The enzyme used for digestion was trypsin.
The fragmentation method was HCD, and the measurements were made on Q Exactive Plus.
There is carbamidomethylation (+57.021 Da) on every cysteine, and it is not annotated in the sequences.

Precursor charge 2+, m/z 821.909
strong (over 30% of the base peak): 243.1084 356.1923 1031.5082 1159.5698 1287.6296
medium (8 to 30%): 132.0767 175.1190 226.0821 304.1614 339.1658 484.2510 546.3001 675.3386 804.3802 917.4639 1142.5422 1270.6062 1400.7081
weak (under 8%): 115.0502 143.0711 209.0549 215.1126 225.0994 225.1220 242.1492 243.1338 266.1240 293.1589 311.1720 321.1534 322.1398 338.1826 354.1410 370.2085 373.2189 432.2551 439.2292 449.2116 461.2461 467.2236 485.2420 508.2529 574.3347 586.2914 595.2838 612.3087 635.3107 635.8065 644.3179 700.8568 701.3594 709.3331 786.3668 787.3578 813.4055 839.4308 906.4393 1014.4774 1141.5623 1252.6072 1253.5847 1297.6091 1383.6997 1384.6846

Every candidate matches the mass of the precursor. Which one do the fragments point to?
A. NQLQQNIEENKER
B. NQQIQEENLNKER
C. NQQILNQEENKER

Candidate A. Series b and y, matched ions: 18 for A, 11 for B and 12 for C.

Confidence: almost certain
Fragment matches:
* 175.12 = y1
* 215.11 = a2
* 225.10 = b2-H2O
* 225.12 = int. IE-H2O
* 226.08 = b2-NH3
* 242.15 = int. QL
* 243.11 = b2
* 243.13 = int. IE
* 304.16 = y2
* 338.18 = b3-H2O
* 339.17 = b3-NH3
* 356.19 = b3
* 370.21 = int. QLQ
* 432.26 = y3
* 467.22 = b4-NH3
* 484.25 = b4
* 546.30 = y4
* 595.28 = b5-NH3
* 612.31 = b5
* 635.31 = y10-H2O(2+)
* 635.81 = y10-NH3(2+)
* 644.32 = y10(2+)
* 675.34 = y5
* 700.86 = y11(2+)
* 709.33 = b6-NH3
* 786.37 = y6-H2O
* 787.36 = y6-NH3
* 804.38 = y6
* 813.41 = p-NH3(2+)
* 839.43 = b7
* 917.46 = y7
* 1014.48 = y8-NH3
* 1031.51 = y8
* 1141.56 = y9-H2O
* 1142.54 = y9-NH3
* 1159.57 = y9
* 1270.61 = y10-NH3
* 1287.63 = y10
* 1400.71 = y11